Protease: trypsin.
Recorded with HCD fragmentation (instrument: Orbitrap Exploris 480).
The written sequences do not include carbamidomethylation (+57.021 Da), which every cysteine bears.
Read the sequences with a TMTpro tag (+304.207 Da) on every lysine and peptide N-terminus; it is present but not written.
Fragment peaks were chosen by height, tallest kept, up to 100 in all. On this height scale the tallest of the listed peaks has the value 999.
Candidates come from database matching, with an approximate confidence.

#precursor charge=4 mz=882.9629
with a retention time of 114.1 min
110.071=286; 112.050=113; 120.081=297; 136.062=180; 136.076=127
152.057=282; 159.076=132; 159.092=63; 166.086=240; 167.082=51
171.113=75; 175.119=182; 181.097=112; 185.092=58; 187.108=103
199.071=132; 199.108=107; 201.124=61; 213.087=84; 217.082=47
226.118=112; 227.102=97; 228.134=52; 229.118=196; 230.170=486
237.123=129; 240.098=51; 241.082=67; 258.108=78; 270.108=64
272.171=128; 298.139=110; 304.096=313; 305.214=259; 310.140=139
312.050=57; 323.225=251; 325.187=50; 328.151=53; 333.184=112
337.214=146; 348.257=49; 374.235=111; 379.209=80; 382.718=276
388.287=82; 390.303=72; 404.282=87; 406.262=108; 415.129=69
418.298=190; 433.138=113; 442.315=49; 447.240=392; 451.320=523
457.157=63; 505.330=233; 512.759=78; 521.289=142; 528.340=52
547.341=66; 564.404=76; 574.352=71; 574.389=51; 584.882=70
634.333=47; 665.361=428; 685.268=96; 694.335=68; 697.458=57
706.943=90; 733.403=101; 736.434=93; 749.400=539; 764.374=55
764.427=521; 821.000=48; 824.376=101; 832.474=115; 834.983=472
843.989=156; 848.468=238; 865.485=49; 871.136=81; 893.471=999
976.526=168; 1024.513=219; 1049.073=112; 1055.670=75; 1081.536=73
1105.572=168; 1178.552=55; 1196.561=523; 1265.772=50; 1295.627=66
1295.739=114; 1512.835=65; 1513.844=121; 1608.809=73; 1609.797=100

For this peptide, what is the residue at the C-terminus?
The residue is lysine (K).

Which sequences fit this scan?
  IESDVQEPTEPEDDLDIMLGN(+0.98)KK (95%)

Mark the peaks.
749.400 b4, 451.320 y1, 305.214 whole tag, 848.468 b5, 418.298 b1, 976.526 b6, 1105.572 b7, 1049.073 y13++, 706.943 y7++, 1055.670 y4, 390.303 a1, 584.882 y5++, 547.341 b2, 528.340 y4++, 442.315 y2++, 821.000 y9++

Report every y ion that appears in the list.
y1, y2, y4, y5, y7, y9 and y13.